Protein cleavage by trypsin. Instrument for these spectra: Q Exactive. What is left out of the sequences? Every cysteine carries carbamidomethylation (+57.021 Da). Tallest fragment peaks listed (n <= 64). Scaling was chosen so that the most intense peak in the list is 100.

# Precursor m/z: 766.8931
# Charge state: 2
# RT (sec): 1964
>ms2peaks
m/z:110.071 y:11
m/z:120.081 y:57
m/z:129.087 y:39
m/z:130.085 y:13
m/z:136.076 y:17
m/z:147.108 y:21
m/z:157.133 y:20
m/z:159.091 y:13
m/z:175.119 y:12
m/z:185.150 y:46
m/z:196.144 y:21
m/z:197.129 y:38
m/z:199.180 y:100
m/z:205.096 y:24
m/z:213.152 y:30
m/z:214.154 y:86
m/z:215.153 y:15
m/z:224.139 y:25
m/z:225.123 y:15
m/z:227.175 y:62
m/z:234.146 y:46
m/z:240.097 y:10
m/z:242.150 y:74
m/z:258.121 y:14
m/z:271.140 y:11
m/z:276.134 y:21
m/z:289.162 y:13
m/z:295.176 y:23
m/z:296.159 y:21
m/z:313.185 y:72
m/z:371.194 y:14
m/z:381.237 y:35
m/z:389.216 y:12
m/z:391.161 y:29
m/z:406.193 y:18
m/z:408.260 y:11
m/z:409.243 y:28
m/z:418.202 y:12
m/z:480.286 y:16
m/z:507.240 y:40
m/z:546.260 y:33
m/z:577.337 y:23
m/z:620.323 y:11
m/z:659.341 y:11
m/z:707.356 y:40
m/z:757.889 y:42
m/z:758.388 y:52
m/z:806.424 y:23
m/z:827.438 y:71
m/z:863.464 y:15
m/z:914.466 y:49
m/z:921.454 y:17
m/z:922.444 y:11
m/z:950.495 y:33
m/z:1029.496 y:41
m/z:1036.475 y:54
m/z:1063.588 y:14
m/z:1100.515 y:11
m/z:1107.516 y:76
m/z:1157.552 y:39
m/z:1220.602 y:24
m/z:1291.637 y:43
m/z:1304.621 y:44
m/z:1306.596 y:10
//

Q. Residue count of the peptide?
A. 15 residues long.

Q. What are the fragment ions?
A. 214.15 a2, 1107.52 y11, 242.15 b2, 313.19 b3, 1036.48 y10, 758.39 precursor-H2O^2 13C, 234.15 y2, 1291.64 y13, 757.89 precursor-H2O^2, 507.24 y5, 707.36 y7, 409.24 b4-NH3, 224.14 b2-H2O, 1220.60 y12, 806.42 y8, 295.18 b3-H2O, 296.16 b3-NH3, 406.19 y4, 921.45 y9, 480.29 b5-NH3, 225.12 b2-NH3, 371.19 int(ALAD), 130.09 y1-NH3, 620.32 y6, 408.26 b4-H2O

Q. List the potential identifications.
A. QLALADDVSITGDSK
Confidence in the match: 99%